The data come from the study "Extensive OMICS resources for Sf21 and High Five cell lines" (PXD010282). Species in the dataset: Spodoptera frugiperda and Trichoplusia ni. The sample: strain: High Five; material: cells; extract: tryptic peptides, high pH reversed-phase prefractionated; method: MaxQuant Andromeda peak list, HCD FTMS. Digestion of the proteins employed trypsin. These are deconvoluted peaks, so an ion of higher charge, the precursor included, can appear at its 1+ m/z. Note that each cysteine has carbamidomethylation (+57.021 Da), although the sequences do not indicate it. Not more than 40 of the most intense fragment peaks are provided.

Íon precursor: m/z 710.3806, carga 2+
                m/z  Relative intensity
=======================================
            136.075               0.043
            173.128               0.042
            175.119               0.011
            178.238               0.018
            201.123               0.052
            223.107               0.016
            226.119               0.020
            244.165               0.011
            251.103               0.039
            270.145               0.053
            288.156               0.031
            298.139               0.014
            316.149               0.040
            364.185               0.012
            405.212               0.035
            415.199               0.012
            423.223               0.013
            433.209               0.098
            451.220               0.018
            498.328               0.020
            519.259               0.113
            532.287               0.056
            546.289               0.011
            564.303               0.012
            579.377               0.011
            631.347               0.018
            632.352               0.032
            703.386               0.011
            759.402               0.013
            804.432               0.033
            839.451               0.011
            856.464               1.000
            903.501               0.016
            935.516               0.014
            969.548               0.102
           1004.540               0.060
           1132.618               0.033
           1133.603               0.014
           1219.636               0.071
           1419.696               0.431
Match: SLSYLPQVASGAAR 0.99
Formula: C62H102N18O20 | Monoisotopic mass: 1418.7518 Da | Precursor mass error: -3.6 ppm | Explained intensity: 67% | Cleavages seen: 8 of 13 | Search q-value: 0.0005 | Protein match: Uncharacterized protein LOC113499172 isoform X2 (LOC113499172, A0A7E5W3X8) | Position in protein: 390-403 | Observed mass: 1418.747 Da
Fragment annotation: y9 = 856.464; y10 = 969.548; b4-H2O = 433.209; y12 = 1219.636; y6 = 532.287; b3-H2O = 270.145; b2 = 201.123; imm. Y = 136.075; a2 = 173.128; int SY = 251.103; y11 = 1132.618; b3 = 288.156; int PQ = 226.119; y7 = 631.347; b4 = 451.220; int SY-CO = 223.107; y8 = 759.402; a4 = 423.223; b5 = 564.303; int LSY = 364.185; y1 = 175.119; y9-NH3 = 839.451; b5-H2O = 546.289